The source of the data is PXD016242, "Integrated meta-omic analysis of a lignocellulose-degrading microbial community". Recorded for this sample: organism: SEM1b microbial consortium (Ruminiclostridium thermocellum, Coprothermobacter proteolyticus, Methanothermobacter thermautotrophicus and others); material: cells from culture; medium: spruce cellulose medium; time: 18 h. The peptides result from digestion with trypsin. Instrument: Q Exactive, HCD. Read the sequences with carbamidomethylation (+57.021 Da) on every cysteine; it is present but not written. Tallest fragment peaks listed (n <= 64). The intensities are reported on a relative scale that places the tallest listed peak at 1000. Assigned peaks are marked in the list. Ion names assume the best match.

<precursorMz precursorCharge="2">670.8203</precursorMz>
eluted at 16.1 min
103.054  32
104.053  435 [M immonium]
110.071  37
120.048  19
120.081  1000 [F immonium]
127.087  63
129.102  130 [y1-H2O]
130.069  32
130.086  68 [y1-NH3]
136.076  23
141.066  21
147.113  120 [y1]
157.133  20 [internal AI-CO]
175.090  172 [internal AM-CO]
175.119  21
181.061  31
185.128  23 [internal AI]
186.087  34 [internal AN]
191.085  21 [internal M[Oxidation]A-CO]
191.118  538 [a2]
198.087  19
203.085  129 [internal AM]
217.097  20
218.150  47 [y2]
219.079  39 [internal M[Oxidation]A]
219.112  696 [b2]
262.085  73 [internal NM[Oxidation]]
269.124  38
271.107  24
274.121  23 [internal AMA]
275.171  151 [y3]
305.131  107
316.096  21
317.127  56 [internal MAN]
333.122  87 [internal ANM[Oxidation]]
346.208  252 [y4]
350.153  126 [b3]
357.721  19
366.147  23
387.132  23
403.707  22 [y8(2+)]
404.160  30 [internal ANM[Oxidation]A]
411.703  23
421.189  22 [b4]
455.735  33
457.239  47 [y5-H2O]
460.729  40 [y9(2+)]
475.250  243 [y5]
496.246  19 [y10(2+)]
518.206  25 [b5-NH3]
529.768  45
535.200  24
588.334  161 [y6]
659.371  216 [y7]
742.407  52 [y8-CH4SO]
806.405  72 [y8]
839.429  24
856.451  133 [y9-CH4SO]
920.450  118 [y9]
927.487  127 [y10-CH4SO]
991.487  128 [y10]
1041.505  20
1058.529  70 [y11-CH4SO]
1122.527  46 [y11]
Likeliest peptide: FAMANM[Oxidation]AIEAGAK (almost certain)
Modifications: oxidation on M6
Formula: C57H93N15O18S2
Share of listed intensity explained: 89%
Cleavages seen: 11 of 12
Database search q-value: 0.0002
From protein: 3-isopropylmalate dehydratase large subunit (leuC, A3DHI4)
Position in protein: 212-224
Residues whose order the peaks leave open: F1-A2